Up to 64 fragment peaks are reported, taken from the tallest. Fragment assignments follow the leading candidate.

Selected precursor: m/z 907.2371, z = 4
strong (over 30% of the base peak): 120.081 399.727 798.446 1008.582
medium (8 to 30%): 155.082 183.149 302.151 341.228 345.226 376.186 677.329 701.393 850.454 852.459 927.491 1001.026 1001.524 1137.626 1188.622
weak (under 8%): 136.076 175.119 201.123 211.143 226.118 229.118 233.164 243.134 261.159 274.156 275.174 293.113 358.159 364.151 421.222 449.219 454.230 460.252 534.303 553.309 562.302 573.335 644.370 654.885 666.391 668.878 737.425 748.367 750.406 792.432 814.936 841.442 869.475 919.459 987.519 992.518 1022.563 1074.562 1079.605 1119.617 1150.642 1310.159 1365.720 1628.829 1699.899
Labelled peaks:
120.081  F immonium
136.076  Y immonium
155.082  int PG
175.119  y1
183.149  int PI-CO
201.123  int DL-CO
211.143  int PI
226.118  int APG
229.118  int DL
233.164  int FL-CO
243.134  int LE
261.159  int FL
293.113  int YE
302.151  int PGF
341.228  b3
345.226  y3
358.159  int DLE
364.151  int YEA
376.186  int FLD
399.727  y8^2+
449.219  int PGFF
454.230  int PGALD
460.252  y4
553.309  b5
562.302  int PGFFL
573.335  y5
644.370  y6
666.391  b6
668.878  b13^2+
677.329  int PGFFLD
701.393  y7
737.425  b7
750.406  b14^2+
798.446  y8
814.936  b15^2+
841.442  b16-H2O^2+
850.454  b16^2+
852.459  b8
927.491  b18^2+
987.519  y28^3+
992.518  b19-NH3^2+
1001.026  b19^2+
1001.524  b19^2+ isotope
1008.582  y10
1074.562  b20^2+
1119.617  y11-H2O
1137.626  y11
1150.642  b11
1188.622  b22^2+
1365.720  y13
1699.899  b16
Candidate: ALRPDLADKVASVYEAPGFFLDLEPIPGALDAVR (99%)
Molecular formula: C167H261N41O49 | Matched intensity: 92% | Backbone bonds with an ion: 24 of 33 | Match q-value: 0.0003 | Species: Homo sapiens | Measured neutral mass: 3624.919 Da

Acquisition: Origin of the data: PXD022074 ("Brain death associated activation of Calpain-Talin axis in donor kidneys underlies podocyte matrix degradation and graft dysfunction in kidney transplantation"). The specimen is from Homo sapiens. Sample conditions: run type: fraction series; material: kidney cortex biopsy, pooled; fraction: gel slice 19. Digestion of the proteins employed trypsin. Source instrument: Q Exactive HF.